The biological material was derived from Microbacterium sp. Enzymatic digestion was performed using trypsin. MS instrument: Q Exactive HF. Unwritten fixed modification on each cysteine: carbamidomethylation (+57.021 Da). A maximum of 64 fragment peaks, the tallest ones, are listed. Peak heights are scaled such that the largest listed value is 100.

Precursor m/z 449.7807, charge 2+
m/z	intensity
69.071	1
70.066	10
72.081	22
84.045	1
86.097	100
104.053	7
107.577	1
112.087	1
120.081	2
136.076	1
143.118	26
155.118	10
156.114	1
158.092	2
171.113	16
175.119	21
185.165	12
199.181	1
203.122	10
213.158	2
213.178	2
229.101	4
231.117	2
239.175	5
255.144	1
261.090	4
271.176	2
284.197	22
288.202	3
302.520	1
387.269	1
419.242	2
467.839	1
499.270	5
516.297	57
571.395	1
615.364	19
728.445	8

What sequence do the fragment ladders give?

Precursor m/z = 449.7807, charge = 2+, neutral mass = 897.547 Da.

y series, read from the C-terminus, starting from water plus a proton (19.018):
y1 175.119: +156.101 = R
y2 288.202: +113.083 = L/I
y3 419.242: +131.040 = M
y4 516.297: +97.055 = P
y5 615.364: +99.067 = V
y6 728.445: +113.081 = L/I
From the last y ion to the intact peptide (MH+): 170.11 = possibly A + V, or G + L/I (order not shown)

We read the b series from the N-terminus, starting from a proton (1.007):
b2 171.113: +170.106 = possibly A + V, or G + L/I (order not shown)
b3 284.197: +113.084 = L/I

Result: <170.106>LVPMLR, incomplete where a mass is shown. I and L are not distinguished.

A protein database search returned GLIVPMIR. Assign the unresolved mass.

170.106: GL, 170.106 by calculation
Peptide mass: 897.547 Da (calculated).

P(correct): 99%
Explained peaks: 175.119 is y1+ +R; 288.202 is y2+ +I; 419.242 is y3+ +M; 516.297 is y4+ +P; 615.364 is y5+ +V; 728.445 is y6+ +I; 171.113 is b2+ +GL; 284.197 is b3+ +I; 158.092 is y1-NH3+; 271.176 is y2-NH3+; 499.270 is y4-NH3+; 143.118 is a2+; 185.165 is int(IV-CO); 213.158 is int(IV); 229.101 is int(PM); 70.066 is imm(P); 72.081 is imm(V); 86.097 is imm(L/I); 104.053 is imm(M); 112.087 is imm(R-NH3)